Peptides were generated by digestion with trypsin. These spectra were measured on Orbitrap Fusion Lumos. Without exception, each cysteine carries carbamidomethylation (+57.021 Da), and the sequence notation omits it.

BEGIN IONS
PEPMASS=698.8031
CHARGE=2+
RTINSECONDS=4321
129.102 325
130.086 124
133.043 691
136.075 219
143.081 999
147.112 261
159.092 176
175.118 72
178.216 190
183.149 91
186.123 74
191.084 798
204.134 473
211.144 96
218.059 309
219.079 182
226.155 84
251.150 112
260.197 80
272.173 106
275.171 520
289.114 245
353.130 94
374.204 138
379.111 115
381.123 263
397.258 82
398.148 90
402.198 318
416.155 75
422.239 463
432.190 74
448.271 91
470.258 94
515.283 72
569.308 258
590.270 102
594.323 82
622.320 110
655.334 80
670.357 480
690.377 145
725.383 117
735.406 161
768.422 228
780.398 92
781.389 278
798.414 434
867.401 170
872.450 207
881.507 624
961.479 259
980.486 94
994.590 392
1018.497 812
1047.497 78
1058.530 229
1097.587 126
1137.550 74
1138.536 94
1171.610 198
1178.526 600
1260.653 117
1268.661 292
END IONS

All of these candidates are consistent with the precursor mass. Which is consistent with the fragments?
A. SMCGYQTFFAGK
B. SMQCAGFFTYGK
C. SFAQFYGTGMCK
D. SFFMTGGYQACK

A fits best.

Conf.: 0.99
Identified fragments: y1 (147.112); y2 (204.134); y3 (275.171); y4 (422.239); y5 (569.308); y6 (670.357); y7 (798.414); y8 (961.479); y9 (1018.497); y10 (1178.526); b2 (219.079); b3 (379.111); y1-H2O (129.102); y1-NH3 (130.086); y2-H2O (186.123); y7-H2O (780.398); y7-NH3 (781.389); a2 (191.084); int. CG (218.059); int. CGY (381.123); immonium C(cam) (133.043); immonium Y (136.075)